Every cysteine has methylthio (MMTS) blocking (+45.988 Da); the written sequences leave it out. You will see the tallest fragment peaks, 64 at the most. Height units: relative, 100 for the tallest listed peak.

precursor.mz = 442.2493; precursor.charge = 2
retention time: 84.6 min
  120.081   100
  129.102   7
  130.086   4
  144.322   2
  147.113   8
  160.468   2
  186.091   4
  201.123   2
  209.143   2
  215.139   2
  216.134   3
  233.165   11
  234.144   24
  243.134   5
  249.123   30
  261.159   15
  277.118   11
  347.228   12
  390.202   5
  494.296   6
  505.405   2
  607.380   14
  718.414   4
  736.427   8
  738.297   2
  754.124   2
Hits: {"FELFISK": 0.99}
Modifications: none; Calculated monoisotopic mass: 882.4851 Da; Bond coverage: 6 of 6; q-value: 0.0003; From protein: Lysine--tRNA ligase (AXG93_1862s1350, A0A176W7Y4); Protein positions: 524-530; Observed mass: 882.484 Da; Stretches of unproven order: none
Peak identities:
imm(F) 120.081
y1-H2O 129.102
y1-NH3 130.086
y1 147.113
internal-IS 201.123
internal-EL-CO 215.139
y2-H2O 216.134
internal-LF-CO 233.165
y2 234.144
internal-EL 243.134
a2 249.123
internal-LF 261.159
b2 277.118
y3 347.228
b3 390.202
y4 494.296
y5 607.380
y6-H2O 718.414
y6 736.427

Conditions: Organism of origin: Marchantia polymorpha. Protease: trypsin. Precursors were fragmented using HCD; instrument: Orbitrap Exploris 480.